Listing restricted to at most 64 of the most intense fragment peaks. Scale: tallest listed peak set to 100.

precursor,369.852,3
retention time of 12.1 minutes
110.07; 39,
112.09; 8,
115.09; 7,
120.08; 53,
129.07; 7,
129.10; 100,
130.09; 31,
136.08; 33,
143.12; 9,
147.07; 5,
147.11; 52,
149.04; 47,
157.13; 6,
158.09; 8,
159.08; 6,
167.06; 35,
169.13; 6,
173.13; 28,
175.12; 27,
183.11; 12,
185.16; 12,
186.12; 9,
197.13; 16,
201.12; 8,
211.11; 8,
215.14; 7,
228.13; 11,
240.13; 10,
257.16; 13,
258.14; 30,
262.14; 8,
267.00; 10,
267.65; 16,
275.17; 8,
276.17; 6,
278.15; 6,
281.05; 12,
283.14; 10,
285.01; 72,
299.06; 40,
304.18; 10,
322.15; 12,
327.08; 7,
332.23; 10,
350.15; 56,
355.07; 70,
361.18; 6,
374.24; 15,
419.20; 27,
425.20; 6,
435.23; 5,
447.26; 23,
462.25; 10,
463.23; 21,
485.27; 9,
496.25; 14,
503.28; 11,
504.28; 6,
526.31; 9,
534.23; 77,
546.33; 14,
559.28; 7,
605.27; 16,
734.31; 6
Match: RFDDAEVQK
Confidence: 99%
Elemental formula: C47H74N14O17
Explained intensity: 36%
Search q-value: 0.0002
Ions assigned:
112.09,immonium R-NH3
120.08,immonium F
129.10,y1-H2O
130.09,y1-NH3
147.11,y1
257.16,y2-H2O
258.14,y2-NH3
275.17,y2
304.18,b2
374.24,y3
419.20,b3
485.27,y4-H2O
503.28,y4
534.23,b4
605.27,b5
734.31,b6

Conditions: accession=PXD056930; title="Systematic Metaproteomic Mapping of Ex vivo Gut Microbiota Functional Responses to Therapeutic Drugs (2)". Experimental condition: organism: human gut metagenome; material: feces (ex vivo cultured gut microbiota). The digesting enzyme was trypsin. Instrument used: Orbitrap Exploris 480. Fragmentation used: HCD.